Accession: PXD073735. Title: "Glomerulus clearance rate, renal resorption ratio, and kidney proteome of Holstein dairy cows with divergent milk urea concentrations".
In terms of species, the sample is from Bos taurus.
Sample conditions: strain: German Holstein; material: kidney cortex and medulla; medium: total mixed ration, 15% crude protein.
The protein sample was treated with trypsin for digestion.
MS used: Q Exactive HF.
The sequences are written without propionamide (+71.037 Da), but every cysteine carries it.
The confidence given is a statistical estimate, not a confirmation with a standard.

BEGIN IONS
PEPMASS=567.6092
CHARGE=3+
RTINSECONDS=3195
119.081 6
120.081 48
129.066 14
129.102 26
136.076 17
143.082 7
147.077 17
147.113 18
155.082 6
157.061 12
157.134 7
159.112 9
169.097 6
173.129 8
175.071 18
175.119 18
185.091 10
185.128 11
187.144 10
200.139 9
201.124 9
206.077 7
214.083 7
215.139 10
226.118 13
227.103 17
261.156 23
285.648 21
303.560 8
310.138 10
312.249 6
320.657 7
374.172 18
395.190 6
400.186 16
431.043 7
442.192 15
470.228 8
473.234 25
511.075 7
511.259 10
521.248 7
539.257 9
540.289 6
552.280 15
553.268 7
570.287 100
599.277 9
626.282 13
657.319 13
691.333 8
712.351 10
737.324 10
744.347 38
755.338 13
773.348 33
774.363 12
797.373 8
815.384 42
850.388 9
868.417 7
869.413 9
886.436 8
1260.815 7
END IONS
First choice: SSGPAPEFLASSPPDNK
Confidence: firm, 99%
Modified residues: none | Chemical formula: C74H113N19O27 | Calculated mass: 1699.8053 Da | Error: +0.3 ppm | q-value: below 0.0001 | Protein's organism: Bos taurus | Neutral mass: 1699.806 Da | Order not shown by the fragments: G3-A5, P6-E7, P14-D15
Peak annotations: imm. F (120.08) | y1-H2O (129.10) | a2 (147.08) | y1 (147.11) | internal GP (155.08) | b2-H2O (157.06) | internal LA-CO (157.13) | internal PA (169.10) | b2 (175.07) | internal SP (185.09) | internal LA (185.13) | b3-H2O (214.08) | internal GPA (226.12) | internal PE (227.10) | y2 (261.16) | y5++ (285.65) | internal PPD (310.14) | internal PEF (374.17) | internal PAPE (395.19) | b5 (400.19) | y4 (473.23) | y5-H2O (552.28) | y5-NH3 (553.27) | y5 (570.29) | b7 (626.28) | y6 (657.32) | y7 (744.35) | b8-H2O (755.34) | b8 (773.35) | y8-H2O (797.37) | y8 (815.38) | b9-H2O (868.42) | b9 (886.44)